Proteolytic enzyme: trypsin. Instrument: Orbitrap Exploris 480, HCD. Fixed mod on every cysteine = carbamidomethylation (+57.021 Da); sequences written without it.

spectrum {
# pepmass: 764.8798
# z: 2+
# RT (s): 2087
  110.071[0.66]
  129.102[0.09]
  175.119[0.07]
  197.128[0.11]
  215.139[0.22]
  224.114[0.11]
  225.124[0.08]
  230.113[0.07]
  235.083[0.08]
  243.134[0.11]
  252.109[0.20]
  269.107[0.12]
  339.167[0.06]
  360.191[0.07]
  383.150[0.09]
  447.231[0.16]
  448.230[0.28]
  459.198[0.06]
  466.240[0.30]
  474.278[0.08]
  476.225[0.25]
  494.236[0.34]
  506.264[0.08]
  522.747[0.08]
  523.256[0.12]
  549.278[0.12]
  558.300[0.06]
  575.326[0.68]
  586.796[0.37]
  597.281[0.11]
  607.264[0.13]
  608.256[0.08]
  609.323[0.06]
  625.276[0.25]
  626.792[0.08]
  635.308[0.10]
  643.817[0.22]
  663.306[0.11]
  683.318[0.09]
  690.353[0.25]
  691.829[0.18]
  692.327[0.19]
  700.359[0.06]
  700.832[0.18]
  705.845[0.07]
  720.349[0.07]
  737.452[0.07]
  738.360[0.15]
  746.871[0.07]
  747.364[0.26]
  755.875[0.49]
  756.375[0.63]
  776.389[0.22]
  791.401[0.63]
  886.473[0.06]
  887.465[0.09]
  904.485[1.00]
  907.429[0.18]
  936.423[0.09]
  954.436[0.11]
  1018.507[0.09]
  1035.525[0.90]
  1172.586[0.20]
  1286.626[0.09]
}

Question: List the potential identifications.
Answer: ELNHMLTDTGNRK
Probability: 99%

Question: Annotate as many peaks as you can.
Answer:
- 904.485: y8
- 1035.525: y9
- 575.326: y5
- 110.071: immonium H
- 756.375: prec-H2O^2+ iso1
- 791.401: y7
- 755.875: prec-H2O^2+
- 586.796: y10^2+
- 494.236: b4
- 466.240: a4
- 625.276: b5
- 476.225: b4-H2O
- 690.353: y6
- 215.139: a2
- 643.817: y11^2+
- 252.109: internal-NH
- 1172.586: y10
- 692.327: b12^2+ iso1
- 691.829: b12^2+
- 738.360: b6
- 607.264: b5-H2O
- 269.107: internal-HM
- 597.281: a5
- 224.114: internal-NH-CO
- 243.134: b2
- 954.436: b8
- 635.308: y11-NH3^2+
- 1286.626: y11
- 383.150: internal-NHM
- 936.423: b8-H2O
- 887.465: y8-NH3
- 683.318: b12-NH3^2+
- 1018.507: y9-NH3
- 129.102: y1-H2O
- 608.256: b5-NH3
- 474.278: y4
- 225.124: b2-H2O
- 720.349: b6-H2O
- 886.473: y8-H2O
- 339.167: b3-H2O
- 558.300: y5-NH3
- 700.359: y12^2+

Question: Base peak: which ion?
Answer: m/z 904.485 is identified as y8, representing the last 8 residues (LTDTGNRK), charge 1+.

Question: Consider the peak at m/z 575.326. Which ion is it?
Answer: m/z 575.326 is identified as y5, representing the last 5 residues (TGNRK), charge 1+.

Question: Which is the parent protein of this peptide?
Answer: Protein S100-A16 (S100A16, Q0VCM0), residues 45 to 57.

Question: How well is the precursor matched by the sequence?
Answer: Compared with the calculated m/z (764.8805), the error amounts to -0.9 ppm.